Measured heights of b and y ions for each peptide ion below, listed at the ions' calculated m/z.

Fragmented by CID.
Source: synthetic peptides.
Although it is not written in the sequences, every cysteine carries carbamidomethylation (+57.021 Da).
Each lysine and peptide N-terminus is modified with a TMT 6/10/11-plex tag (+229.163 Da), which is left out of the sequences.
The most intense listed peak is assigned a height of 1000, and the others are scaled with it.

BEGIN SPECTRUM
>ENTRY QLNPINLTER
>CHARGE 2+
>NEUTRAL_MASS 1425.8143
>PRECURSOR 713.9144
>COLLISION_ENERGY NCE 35
         m/z    abundance   Annotation
======================================
     304.162           30           y2
     358.229          610           b1
     405.209           50           y3
     471.313          380           b2
     518.293           80           y4
     585.356         1000           b3
     632.336          140           y5
     682.409          300           b4
     745.420           40           y6
     795.493          310           b5
     842.473          920           y7
     909.536          240           b6
     956.516          590           y8
    1022.620          190           b7
    1069.600          720           y9
    1123.667          110           b8
    1252.710          300           b9
END SPECTRUM

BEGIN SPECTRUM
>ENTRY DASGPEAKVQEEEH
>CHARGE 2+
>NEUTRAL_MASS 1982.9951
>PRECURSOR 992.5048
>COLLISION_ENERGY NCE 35
         m/z    abundance   Annotation
======================================
     345.197          110           b1
     414.162           10           y3
     416.234           40           b2
     503.266           60           b3
     543.205           30           y4
     560.288           50           b4
     607.843           60        b8 2+
     657.341           50           b5
     671.263           20           y5
     712.865           10       y10 2+
     721.406          140       b10 2+
     741.375           20       y11 2+
     770.332           60           y6
     784.891           40       y12 2+
     786.383          430           b6
     820.410          150       y13 2+
     850.449          530       b12 2+
     857.420           80           b7
     914.970         1000       b13 2+
    1127.589           60           y7
    1198.627          120           y8
    1214.678          110           b8
    1313.747           90           b9
    1327.669           10           y9
    1424.722           50          y10
    1441.805           50          b10
    1481.743           60          y11
    1568.775           50          y12
    1570.848           30          b11
    1639.812          110          y13
    1699.890           20          b12
    1828.933           70          b13
END SPECTRUM

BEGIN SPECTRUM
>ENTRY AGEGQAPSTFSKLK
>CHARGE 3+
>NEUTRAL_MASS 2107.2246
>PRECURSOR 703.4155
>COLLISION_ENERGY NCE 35
         m/z    abundance   Annotation
======================================
     301.207           80           b1
     358.229           40           b2
     376.276          250           y1
     423.812           50        y3 2+
     467.328          130        y4 2+
     487.271          240           b3
     489.360          170           y2
     540.863          130        y5 2+
     544.293           70           b4
     591.387          140        y6 2+
     634.903           50        y7 2+
     672.351          510           b5
     683.429         1000        y8 2+
     718.948          240        y9 2+
     743.389          420           b6
     782.977           50       y10 2+
     810.443          300       b12 2+
     811.488          520       y11 2+
     840.441           20           b7
     846.618           70           y3
     866.985          250       b13 2+
     876.009          180       y12 2+
     904.520          290       y13 2+
     927.473           60           b8
     933.650          130           y4
    1028.521           30           b9
    1080.718           60           y5
    1175.589           30          b10
    1181.766           20           y6
    1262.621           10          b11
    1268.798           20           y7
    1365.851          100           y8
    1436.888           20           y9
END SPECTRUM

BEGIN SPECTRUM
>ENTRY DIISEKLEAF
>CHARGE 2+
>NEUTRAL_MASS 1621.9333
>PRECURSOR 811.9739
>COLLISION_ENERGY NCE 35
         m/z    abundance   Annotation
======================================
     345.197          160           b1
     458.281          140           b2
     571.365          110           b3
     572.853          200        b6 2+
     629.395          210        b7 2+
     658.397           40           b4
     693.916         1000        b8 2+
     729.434          500        b9 2+
     787.440           90           b5
     836.508          100           y5
     965.551           40           y6
    1052.583          200           y7
    1144.698           20           b6
    1165.667          140           y8
    1278.751          110           y9
END SPECTRUM

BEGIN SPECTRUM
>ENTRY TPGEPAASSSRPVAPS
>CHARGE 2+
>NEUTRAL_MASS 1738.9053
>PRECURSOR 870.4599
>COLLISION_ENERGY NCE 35
         m/z    abundance   Annotation
======================================
     331.218          330           b1
     470.261           20           y5
     485.292           40           b3
     563.796           20       y12 2+
     614.335          420           b4
     626.362           40           y6
     635.833          180       b11 2+
     705.355          130       y15 2+
     711.387           30           b5
     713.394           40           y7
     733.894           90       b13 2+
     769.412          380       b14 2+
     782.425           70           b6
     800.426           80           y8
     817.939           90       b15 2+
     853.462           70           b7
     887.458          120           y9
     940.494           80           b8
     958.495           90          y10
    1027.526           20           b9
    1029.532           40          y11
    1114.558           20          b10
    1126.585          940          y12
    1255.628           30          y13
    1270.659           30          b11
    1312.649           50          y14
    1409.702         1000          y15
    1466.780           20          b13
    1537.817           10          b14
END SPECTRUM

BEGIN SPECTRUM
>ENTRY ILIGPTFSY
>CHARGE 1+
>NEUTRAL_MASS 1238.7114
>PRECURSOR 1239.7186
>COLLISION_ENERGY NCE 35
         m/z    abundance   Annotation
======================================
     343.254           10           b1
     456.338          590           b2
     569.422         1000           b3
     614.282           70           y5
     626.444          540           b4
     671.304          140           y6
     723.497           20           b5
     784.388           90           y7
     824.544          230           b6
     897.472          210           y8
     971.613          480           b7
    1058.645          610           b8
END SPECTRUM

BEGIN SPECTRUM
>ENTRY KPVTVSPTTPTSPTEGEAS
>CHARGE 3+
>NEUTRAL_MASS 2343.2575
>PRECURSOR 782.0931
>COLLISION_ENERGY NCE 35
         m/z    abundance   Annotation
======================================
     363.151           10           y4
     392.278           10        b3 2+
     442.802           10        b4 2+
     492.194           90           y5
     535.852           90        b6 2+
     587.428           10           b1
     634.903           90        b8 2+
     685.426         1000        b9 2+
     690.294          130           y7
     733.953           10       b10 2+
     784.477           30       b11 2+
     827.993          730       b12 2+
     927.043          100       b14 2+
     975.427          220          y10
     983.665           10           b5
     991.564          260       b15 2+
    1020.075           50       b16 2+
    1070.697           20           b6
    1076.474           20          y11
    1084.596          160       b17 2+
    1274.575           20          y13
    1361.607           20          y14
END SPECTRUM

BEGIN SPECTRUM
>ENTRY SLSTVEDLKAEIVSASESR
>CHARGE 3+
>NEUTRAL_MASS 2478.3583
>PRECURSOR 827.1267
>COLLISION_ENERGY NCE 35
         m/z    abundance   Annotation
======================================
     262.151           60           y2
     317.202           30           b1
     430.286           50           b2
     478.226           20           y4
     489.249           30        y9 2+
     517.318           30           b3
     549.263           20           y5
     618.366           60           b4
     636.295           60           y6
     703.396           90       y11 2+
     716.427          140        b9 2+
     717.434          100           b5
     735.363           80           y7
     751.945          130       b10 2+
     759.938         1000       y12 2+
     816.466          260       b11 2+
     817.452          200       y13 2+
     846.477           80           b6
     848.447           90           y8
     873.008          200       b12 2+
     881.973           40       y14 2+
     922.543          130       b13 2+
     931.507           10       y15 2+
     961.504          470           b7
     966.059           60       b14 2+
     977.490           60           y9
     982.031           30       y16 2+
    1001.577           30       b15 2+
    1025.547          120       y17 2+
    1045.093           60       b16 2+
    1048.527          110          y10
    1074.588           30           b8
    1082.089           80       y18 2+
    1109.615          230       b17 2+
    1153.131          150       b18 2+
    1405.785           10          y11
    1633.896           10          y13
END SPECTRUM

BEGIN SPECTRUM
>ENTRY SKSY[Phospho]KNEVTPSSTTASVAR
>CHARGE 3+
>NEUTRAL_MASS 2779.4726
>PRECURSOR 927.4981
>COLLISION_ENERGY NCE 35
         m/z    abundance   Annotation
======================================
     432.257           20           y4
     503.294           20           y5
     604.341           30           y6
     674.460           50           b2
     681.393           50        b5 2+
     705.389           40           y7
     738.415           80        b6 2+
     761.492           20           b3
     792.421           40           y8
     802.936          240        b7 2+
     852.470          310        b8 2+
     879.453           80           y9
     888.986         1000       y15 2+
     902.994          120        b9 2+
     976.506          620          y10
    1004.522           30           b4
    1010.501           20       y16 2+
    1054.017           80       y17 2+
    1077.553          290          y11
    1175.119           20       b15 2+
    1176.622          200          y12
    1218.635           30       b16 2+
    1232.646           20       y18 2+
    1268.169           70       b17 2+
    1303.688          210       b18 2+
    1305.664           70          y13
    1419.707           30          y14
END SPECTRUM

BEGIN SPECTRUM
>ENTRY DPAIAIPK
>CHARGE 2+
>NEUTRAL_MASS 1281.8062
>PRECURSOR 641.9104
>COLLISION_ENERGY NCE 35
         m/z    abundance   Annotation
======================================
     345.197          490           b1
     376.276           50           y1
     473.328         1000           y2
     513.287           80           b3
     586.413          120           y3
     626.371          190           b4
     657.450          170           y4
     697.408          270           b5
     770.534           40           y5
     810.492          470           b6
     841.571           10           y6
     938.624          460           y7
END SPECTRUM

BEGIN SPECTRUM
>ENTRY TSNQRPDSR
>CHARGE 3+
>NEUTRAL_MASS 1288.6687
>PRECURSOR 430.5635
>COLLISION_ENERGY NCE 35
         m/z    abundance   Annotation
======================================
     262.151          330           y2
     408.730           40        b5 2+
     418.250           20           b2
     474.231           20           y4
     514.770         1000        b7 2+
     558.286           20        b8 2+
END SPECTRUM

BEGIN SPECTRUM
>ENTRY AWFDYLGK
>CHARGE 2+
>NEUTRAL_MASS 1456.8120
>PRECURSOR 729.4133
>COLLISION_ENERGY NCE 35
         m/z    abundance   Annotation
======================================
     301.207          220           b1
     376.276           90           y1
     433.297          280           y2
     486.274           20        y6 2+
     487.287          200           b2
     546.381          170           y3
     634.355          140           b3
     709.445         1000           y4
     749.382          990           b4
     824.472          220           y5
     912.445          200           b5
     971.540          300           y6
    1025.529          180           b6
    1082.551           70           b7
    1157.619          300           y7
END SPECTRUM

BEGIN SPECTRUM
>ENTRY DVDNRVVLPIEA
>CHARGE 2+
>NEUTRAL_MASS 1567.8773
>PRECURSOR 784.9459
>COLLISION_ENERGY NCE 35
         m/z    abundance   Annotation
======================================
     345.197          140           b1
     429.234          140           y4
     444.266           60           b2
     464.756          100        b6 2+
     505.803           10        y9 2+
     514.290          160        b7 2+
     542.318           70           y5
     559.292         1000           b3
     563.317           20       y10 2+
     570.832          220        b8 2+
     619.359          370        b9 2+
     673.335           30           b4
     675.901          460       b10 2+
     740.455          470           y7
     829.437           30           b5
     896.556           20           y8
     928.505           40           b6
    1010.599          870           y9
    1027.573          170           b7
    1125.626           60          y10
    1140.657          410           b8
    1224.695           80          y11
    1350.794           30          b10
END SPECTRUM